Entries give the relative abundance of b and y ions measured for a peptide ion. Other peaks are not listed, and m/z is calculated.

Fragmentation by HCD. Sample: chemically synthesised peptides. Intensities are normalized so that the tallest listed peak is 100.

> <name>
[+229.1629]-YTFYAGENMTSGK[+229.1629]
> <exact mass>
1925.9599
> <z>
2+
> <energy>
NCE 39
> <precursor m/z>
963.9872
Masse 376.276 Int. 36 "y1"
Masse 393.234 Int. 100 "b1"
Masse 433.297 Int. 55 "y2"
Masse 494.281 Int. 91 "b2"
Masse 520.329 Int. 57 "y3"
Masse 621.377 Int. 42 "y4"
Masse 641.350 Int. 82 "b3"
Masse 752.417 Int. 22 "y5"
Masse 804.413 Int. 65 "b4"
Masse 866.460 Int. 31 "y6"
Masse 875.450 Int. 34 "b5"
Masse 932.472 Int. 17 "b6"
Masse 995.503 Int. 9 "y7"
Masse 1052.524 Int. 36 "y8"
Masse 1061.514 Int. 25 "b7"
Masse 1123.562 Int. 31 "y9"
Masse 1175.557 Int. 20 "b8"
Masse 1286.625 Int. 22 "y10"
Masse 1306.598 Int. 8 "b9"
Masse 1407.645 Int. 5 "b10"
Masse 1433.693 Int. 10 "y11"
Masse 1534.741 Int. 10 "y12"

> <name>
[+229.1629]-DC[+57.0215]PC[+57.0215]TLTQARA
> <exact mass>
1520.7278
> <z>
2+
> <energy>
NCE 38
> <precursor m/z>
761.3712
Masse 246.156 Int. 13 "y2"
Masse 317.193 Int. 11 "y3"
Masse 345.197 Int. 100 "b1"
Masse 445.252 Int. 8 "y4"
Masse 505.228 Int. 70 "b2"
Masse 546.299 Int. 10 "y5"
Masse 602.281 Int. 5 "b3"
Masse 659.383 Int. 11 "y6"
Masse 716.847 Int. 8 "b10^2"
Masse 760.431 Int. 9 "y7"
Masse 762.311 Int. 21 "b4"
Masse 863.359 Int. 36 "b5"
Masse 920.462 Int. 5 "y8"
Masse 976.443 Int. 16 "b6"
Masse 1017.515 Int. 35 "y9"
Masse 1077.491 Int. 10 "b7"
Masse 1177.545 Int. 52 "y10"
Masse 1276.586 Int. 5 "b9"

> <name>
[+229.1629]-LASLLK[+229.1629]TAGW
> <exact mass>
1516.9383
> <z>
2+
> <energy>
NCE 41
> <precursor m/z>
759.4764
Masse 205.097 Int. 4 "y1"
Masse 262.119 Int. 7 "y2"
Masse 343.254 Int. 78 "b1"
Masse 414.291 Int. 59 "b2"
Masse 501.323 Int. 91 "b3"
Masse 542.878 Int. 41 "b6^2"
Masse 593.402 Int. 32 "b7^2"
Masse 614.407 Int. 100 "b4"
Masse 628.921 Int. 18 "b8^2"
Masse 657.431 Int. 13 "b9^2"
Masse 727.492 Int. 73 "b5"
Masse 791.461 Int. 39 "y5"
Masse 904.545 Int. 31 "y6"
Masse 1017.629 Int. 13 "y7"
Masse 1104.661 Int. 22 "y8"
Masse 1175.699 Int. 36 "y9"

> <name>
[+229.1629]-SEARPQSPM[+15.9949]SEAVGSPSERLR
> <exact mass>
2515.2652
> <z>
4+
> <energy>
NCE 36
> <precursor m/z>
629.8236
Masse 175.119 Int. 43 "y1"
Masse 222.656 Int. 43 "y3^2"
Masse 337.195 Int. 43 "b4^2"
Masse 379.219 Int. 43 "y6^2"
Masse 422.735 Int. 14 "y7^2"
Masse 446.245 Int. 43 "b2"
Masse 451.246 Int. 29 "y8^2"
Masse 493.267 Int. 29 "b7^2"
Masse 536.299 Int. 57 "y10^2"
Masse 600.820 Int. 43 "y11^2"
Masse 615.311 Int. 43 "b9^2"
Masse 644.336 Int. 29 "y12^2"
Masse 658.827 Int. 29 "b10^2"
Masse 691.016 Int. 14 "y19^3"
Masse 723.348 Int. 57 "b11^2"
Masse 743.697 Int. 14 "b19^3"
Masse 757.432 Int. 43 "y6"
Masse 758.867 Int. 86 "b12^2"
Masse 766.380 Int. 100 "y14^2"
Masse 808.401 Int. 14 "b13^2"
Masse 836.912 Int. 14 "b14^2"
Masse 901.485 Int. 29 "y8"

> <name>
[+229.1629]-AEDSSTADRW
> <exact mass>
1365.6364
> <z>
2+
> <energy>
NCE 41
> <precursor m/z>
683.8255
Masse 205.097 Int. 7 "y1"
Masse 301.207 Int. 27 "b1"
Masse 361.198 Int. 85 "y2"
Masse 430.250 Int. 25 "b2"
Masse 476.225 Int. 5 "y3"
Masse 545.277 Int. 100 "b3"
Masse 547.262 Int. 6 "y4"
Masse 581.781 Int. 19 "b9^2"
Masse 632.309 Int. 34 "b4"
Masse 648.310 Int. 7 "y5"
Masse 719.341 Int. 41 "b5"
Masse 735.342 Int. 7 "y6"
Masse 820.389 Int. 30 "b6"
Masse 822.374 Int. 67 "y7"
Masse 891.426 Int. 14 "b7"
Masse 937.401 Int. 14 "y8"
Masse 1006.453 Int. 54 "b8"
Masse 1066.444 Int. 9 "y9"

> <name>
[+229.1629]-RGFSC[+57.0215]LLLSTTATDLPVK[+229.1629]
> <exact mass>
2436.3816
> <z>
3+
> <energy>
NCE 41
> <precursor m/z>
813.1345
Masse 286.702 Int. 7 "y3^2"
Masse 376.276 Int. 45 "y1"
Masse 386.271 Int. 2 "b1"
Masse 419.216 Int. 19 "b5^2"
Masse 475.344 Int. 18 "y2"
Masse 475.758 Int. 38 "b6^2"
Masse 532.300 Int. 52 "b7^2"
Masse 572.397 Int. 100 "y3"
Masse 588.842 Int. 28 "b8^2"
Masse 632.358 Int. 16 "b9^2"
Masse 682.882 Int. 3 "b10^2"
Masse 685.481 Int. 26 "y4"
Masse 733.405 Int. 3 "b11^2"
Masse 768.924 Int. 3 "b12^2"
Masse 800.508 Int. 9 "y5"
Masse 819.448 Int. 2 "b13^2"
Masse 837.424 Int. 7 "b5"
Masse 876.961 Int. 11 "b14^2"
Masse 901.556 Int. 11 "y6"
Masse 933.503 Int. 9 "b15^2"
Masse 950.508 Int. 23 "b6"
Masse 972.593 Int. 7 "y7"
Masse 1063.592 Int. 27 "b7"
Masse 1073.640 Int. 3 "y8"
Masse 1174.688 Int. 2 "y9"
Masse 1176.676 Int. 11 "b8"
Masse 1263.708 Int. 5 "b9"
Masse 1364.756 Int. 1 "b10"
Masse 1752.915 Int. 7 "b14"

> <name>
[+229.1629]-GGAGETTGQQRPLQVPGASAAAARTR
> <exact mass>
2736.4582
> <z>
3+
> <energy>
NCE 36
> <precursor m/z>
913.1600
Masse 175.119 Int. 33 "y1"
Masse 287.192 Int. 17 "b1"
Masse 514.783 Int. 33 "y11^2"
Masse 601.314 Int. 33 "b5"
Masse 636.828 Int. 67 "b11^2"
Masse 803.410 Int. 17 "b7"
Masse 805.926 Int. 50 "b14^2"
Masse 855.460 Int. 100 "b15^2"
Masse 860.431 Int. 17 "b8"
Masse 968.016 Int. 17 "b18^2"
Masse 988.490 Int. 33 "b9"
Masse 1011.532 Int. 50 "b19^2"
Masse 1028.560 Int. 50 "y11"
Masse 1047.051 Int. 33 "b20^2"
Masse 1069.083 Int. 33 "y21^2"
Masse 1118.088 Int. 17 "b22^2"
Masse 1153.606 Int. 17 "b23^2"
Masse 1162.115 Int. 17 "y23^2"
Masse 1282.181 Int. 83 "b25^2"
Masse 1465.823 Int. 33 "y15"

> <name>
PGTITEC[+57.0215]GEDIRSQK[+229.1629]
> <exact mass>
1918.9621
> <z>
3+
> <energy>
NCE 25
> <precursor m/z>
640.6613
Masse 155.081 Int. 9 "b2"
Masse 256.129 Int. 18 "b3"
Masse 369.213 Int. 11 "b4"
Masse 374.237 Int. 2 "y4^2"
Masse 376.276 Int. 4 "y1"
Masse 430.779 Int. 93 "y5^2"
Masse 470.261 Int. 4 "b5"
Masse 488.293 Int. 5 "y6^2"
Masse 581.325 Int. 11 "y8^2"
Masse 591.366 Int. 2 "y3"
Masse 599.304 Int. 9 "b6"
Masse 661.340 Int. 27 "y9^2"
Masse 725.862 Int. 32 "y10^2"
Masse 776.385 Int. 100 "y11^2"
Masse 832.927 Int. 25 "y12^2"
Masse 883.451 Int. 23 "y13^2"
Masse 911.962 Int. 23 "y14^2"
Masse 1060.425 Int. 27 "b10"

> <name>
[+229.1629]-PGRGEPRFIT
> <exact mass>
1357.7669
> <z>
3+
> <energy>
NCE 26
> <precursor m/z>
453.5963
Masse 120.066 Int. 28 "y1"
Masse 270.676 Int. 20 "b3^2"
Masse 299.187 Int. 6 "b4^2"
Masse 317.190 Int. 3 "y5^2"
Masse 363.708 Int. 100 "b5^2"
Masse 384.244 Int. 6 "b2"
Masse 490.285 Int. 6 "b7^2"
Masse 516.783 Int. 4 "y9^2"
Masse 563.820 Int. 4 "b8^2"
Masse 633.372 Int. 87 "y5"
Masse 819.436 Int. 13 "y7"

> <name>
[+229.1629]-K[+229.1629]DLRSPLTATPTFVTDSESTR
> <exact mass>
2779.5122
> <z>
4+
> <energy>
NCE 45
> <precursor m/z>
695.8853
Masse 175.119 Int. 44 "y1"
Masse 182.103 Int. 3 "y3^2"
Masse 276.167 Int. 9 "y2"
Masse 294.218 Int. 1 "b1^2"
Masse 324.552 Int. 3 "b4^3"
Masse 351.731 Int. 28 "b2^2"
Masse 353.562 Int. 1 "b5^3"
Masse 363.199 Int. 31 "y3"
Masse 385.913 Int. 2 "b6^3"
Masse 408.273 Int. 3 "b3^2"
Masse 423.608 Int. 6 "b7^3"
Masse 457.290 Int. 15 "b8^3"
Masse 480.969 Int. 14 "b9^3"
Masse 486.324 Int. 11 "b4^2"
Masse 492.241 Int. 8 "y4"
Masse 514.652 Int. 6 "b10^3"
Masse 529.840 Int. 5 "b5^2"
Masse 578.366 Int. 4 "b6^2"
Masse 579.273 Int. 100 "y5"
Masse 587.428 Int. 8 "b1"
Masse 634.908 Int. 16 "b7^2"
Masse 685.432 Int. 40 "b8^2"
Masse 694.300 Int. 27 "y6"
Masse 696.414 Int. 5 "b15^3"
Masse 702.455 Int. 59 "b2"
Masse 720.951 Int. 31 "b9^2"
Masse 771.474 Int. 21 "b10^2"
Masse 795.348 Int. 59 "y7"
Masse 815.539 Int. 3 "b3"
Masse 820.001 Int. 2 "b11^2"
Masse 870.525 Int. 4 "b12^2"
Masse 894.416 Int. 25 "y8"
Masse 1041.485 Int. 14 "y9"
Masse 1142.532 Int. 8 "y10"

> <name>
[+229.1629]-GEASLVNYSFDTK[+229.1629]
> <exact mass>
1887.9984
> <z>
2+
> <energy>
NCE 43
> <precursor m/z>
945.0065
Masse 287.192 Int. 23 "b1"
Masse 376.276 Int. 34 "y1"
Masse 416.234 Int. 63 "b2"
Masse 477.323 Int. 71 "y2"
Masse 487.271 Int. 46 "b3"
Masse 574.303 Int. 100 "b4"
Masse 592.350 Int. 10 "y3"
Masse 687.387 Int. 52 "b5"
Masse 739.419 Int. 5 "y4"
Masse 786.456 Int. 20 "b6"
Masse 826.451 Int. 8 "y5"
Masse 900.499 Int. 20 "b7"
Masse 989.514 Int. 4 "y6"
Masse 1063.562 Int. 3 "b8"
Masse 1103.557 Int. 5 "y7"
Masse 1150.594 Int. 2 "b9"
Masse 1202.625 Int. 2 "y8"
Masse 1412.690 Int. 1 "b11"